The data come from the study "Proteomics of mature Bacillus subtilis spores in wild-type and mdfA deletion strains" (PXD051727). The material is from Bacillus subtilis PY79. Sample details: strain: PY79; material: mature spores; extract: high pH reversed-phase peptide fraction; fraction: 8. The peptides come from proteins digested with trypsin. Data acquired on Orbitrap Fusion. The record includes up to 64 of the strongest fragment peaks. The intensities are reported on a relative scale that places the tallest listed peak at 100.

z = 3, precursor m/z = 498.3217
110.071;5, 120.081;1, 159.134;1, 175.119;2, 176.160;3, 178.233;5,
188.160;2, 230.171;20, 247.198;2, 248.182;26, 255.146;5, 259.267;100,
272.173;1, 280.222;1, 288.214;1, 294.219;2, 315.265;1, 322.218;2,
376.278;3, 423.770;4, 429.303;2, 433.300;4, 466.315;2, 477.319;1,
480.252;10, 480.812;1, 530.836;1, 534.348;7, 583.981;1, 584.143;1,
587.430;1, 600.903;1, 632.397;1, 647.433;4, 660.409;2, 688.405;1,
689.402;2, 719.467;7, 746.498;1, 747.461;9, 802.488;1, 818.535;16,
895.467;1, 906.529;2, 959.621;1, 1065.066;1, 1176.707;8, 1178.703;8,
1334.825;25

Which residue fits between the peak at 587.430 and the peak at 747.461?
The two peaks differ by 160.031; this matches cysteine (C) with carbamidomethylation, residue mass 160.031.

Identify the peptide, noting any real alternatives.
[TMT6plex]-K[TMT6plex]C[Carbamidomethyl]VITGK[TMT6plex]
Estimated probability: 99%

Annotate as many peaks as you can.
[(230.171, "cleaved tag"), (294.219, "b(1)++"), (376.278, "y(1)"), (423.770, "b(3)++"), (433.300, "y(2)"), (530.836, "b(5)++"), (534.348, "y(3)"), (587.430, "b(1)"), (647.433, "y(4)"), (719.467, "a(2)"), (746.498, "y(5)"), (747.461, "b(2)"), (818.535, "a(3)"), (906.529, "y(6)"), (959.621, "b(4)")]

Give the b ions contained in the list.
b1, b2, b3, b4 and b5.